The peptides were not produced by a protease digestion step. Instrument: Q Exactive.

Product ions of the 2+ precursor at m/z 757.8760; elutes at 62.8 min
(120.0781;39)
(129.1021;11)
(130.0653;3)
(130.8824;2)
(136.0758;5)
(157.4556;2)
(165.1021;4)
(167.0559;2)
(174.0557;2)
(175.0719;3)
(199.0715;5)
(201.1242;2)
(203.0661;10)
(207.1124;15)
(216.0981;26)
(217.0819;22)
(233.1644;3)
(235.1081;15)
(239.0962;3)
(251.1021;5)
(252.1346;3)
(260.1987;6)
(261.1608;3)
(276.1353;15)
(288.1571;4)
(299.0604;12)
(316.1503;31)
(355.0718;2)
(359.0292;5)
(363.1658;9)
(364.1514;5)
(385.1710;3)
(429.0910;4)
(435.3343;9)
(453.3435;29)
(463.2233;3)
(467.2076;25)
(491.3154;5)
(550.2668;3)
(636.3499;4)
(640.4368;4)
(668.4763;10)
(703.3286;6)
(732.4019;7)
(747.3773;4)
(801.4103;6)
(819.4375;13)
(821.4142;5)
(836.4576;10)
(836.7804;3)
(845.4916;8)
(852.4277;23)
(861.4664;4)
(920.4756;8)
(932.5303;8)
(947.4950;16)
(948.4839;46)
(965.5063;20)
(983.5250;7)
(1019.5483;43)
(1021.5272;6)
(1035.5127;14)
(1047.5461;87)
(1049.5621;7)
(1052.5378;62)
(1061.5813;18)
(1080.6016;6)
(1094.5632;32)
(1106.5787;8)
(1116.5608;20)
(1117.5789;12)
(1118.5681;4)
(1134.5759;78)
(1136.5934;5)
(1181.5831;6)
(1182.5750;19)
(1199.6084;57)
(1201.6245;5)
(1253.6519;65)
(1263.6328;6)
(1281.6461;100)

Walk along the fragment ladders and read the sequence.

The precursor's neutral mass is 1513.737 Da, given m/z 757.8760 and charge 2+.

Starting from water plus a proton (19.018), the y series reads from the C-terminus:
y? 852.4277: +833.4099 = an open gap
y? 965.5063: +113.0786 = L/I
y? 1052.5378: +87.0315 = S
y? 1199.6084: +147.0706 = F
From the last y ion to the intact peptide (MH+): 315.14 = possibly E + W (order not shown)

b ladder, read from the N-terminal end, beginning with a proton (1.007):
b2 203.0661: +202.0588 = possibly A + M, or C + V, or D + S (order not shown)
b3 316.1503: +113.0842 = L/I
b4 463.2233: +147.0730 = F
b? 819.4375: +356.2142 = an open gap
b? 948.4839: +129.0464 = E
b? 1047.5461: +99.0622 = V
b? 1134.5759: +87.0298 = S
b? 1281.6461: +147.0702 = F
What remains between the final b ion and the whole peptide (MH+, less water)? 215.09 = possibly N + T, or Q + S (order not shown)

Joining the ladders at b 819.4375 and y 852.4277: 156.11 = R

From these steps alone: <202.0588>LFSLREVSF<215.09>. Any L could be I.

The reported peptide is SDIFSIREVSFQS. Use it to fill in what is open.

- SD: calculated 202.059, observed 202.0588
- QS: calculated 215.091, observed 215.09
The peptide's calculated mass is 1513.741 Da.

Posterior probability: 99%
Assignments:
- 1281.65: b11
- 1047.55: b9
- 1134.58: b10
- 1253.65: a11
- 1052.54: y9
- 1199.61: y10
- 948.48: b8
- 1019.55: a9
- 316.15: b3
- 216.10: y2-18
- 852.43: y7
- 217.08: y2-17
- 965.51: y8
- 1116.56: b10-18
- 1182.58: y10-17
- 947.50: y8-18
- 276.14: internal-FQ
- 235.11: internal-FS
- 207.11: internal-FS-28
- 1035.51: y9-17
- 819.44: b7
- 203.07: b2
- 363.17: y3-18
- 1106.58: a10
- 1181.58: y10-18
- 1263.63: b11-18
- 364.15: y3-17
- 288.16: a3
- 175.07: a2
- 463.22: b4
- 233.16: internal-IF-28
- 261.16: internal-IF
- 201.12: internal-SI